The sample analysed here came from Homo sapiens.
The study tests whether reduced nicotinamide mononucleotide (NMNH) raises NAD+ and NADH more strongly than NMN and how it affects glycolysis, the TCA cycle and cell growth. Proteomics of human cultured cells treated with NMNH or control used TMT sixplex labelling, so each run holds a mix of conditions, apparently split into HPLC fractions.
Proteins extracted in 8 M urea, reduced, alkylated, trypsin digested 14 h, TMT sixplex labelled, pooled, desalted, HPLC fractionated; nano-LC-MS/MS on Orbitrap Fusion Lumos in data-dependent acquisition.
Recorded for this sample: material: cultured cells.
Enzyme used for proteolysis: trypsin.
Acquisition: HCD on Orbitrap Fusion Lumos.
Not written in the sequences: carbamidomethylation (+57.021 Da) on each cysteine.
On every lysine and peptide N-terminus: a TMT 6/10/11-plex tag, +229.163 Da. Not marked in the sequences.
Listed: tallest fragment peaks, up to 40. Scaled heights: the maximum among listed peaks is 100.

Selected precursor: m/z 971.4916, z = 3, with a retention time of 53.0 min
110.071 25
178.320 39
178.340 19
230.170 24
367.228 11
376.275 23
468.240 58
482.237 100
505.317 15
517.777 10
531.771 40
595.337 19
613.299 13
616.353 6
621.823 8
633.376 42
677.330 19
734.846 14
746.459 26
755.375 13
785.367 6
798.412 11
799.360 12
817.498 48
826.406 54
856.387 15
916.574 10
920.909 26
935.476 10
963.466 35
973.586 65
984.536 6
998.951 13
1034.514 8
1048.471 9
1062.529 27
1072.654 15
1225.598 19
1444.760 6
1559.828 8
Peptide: HIDCAHVYQN[Deamidated]ENEVGVAIQEK (98%)
Precursor mass error: -0.4 ppm; Matched intensity: 81%; Bonds covered: 19 of 20; Protein's organism: Homo sapiens; Observed mass: 2911.453 Da; Residues the ladder does not order: I2-D3
Identified fragments:
immonium H: 110.071
cleaved tag: 230.170
b1+: 367.228
y1+: 376.275
b6++: 482.237
y2+: 505.317
b7++: 531.771
b3+: 595.337
b8++: 613.299
y3-NH3+: 616.353
y3+: 633.376
b9++: 677.330
b10++: 734.846
y4+: 746.459
b4+: 755.375
a5+: 798.412
b11++: 799.360
y5+: 817.498
b5+: 826.406
b12++: 856.387
y6+: 916.574
b13++: 920.909
a6+: 935.476
b6+: 963.466
y7+: 973.586
b15++: 998.951
b7+: 1062.529
y8+: 1072.654
b8+: 1225.598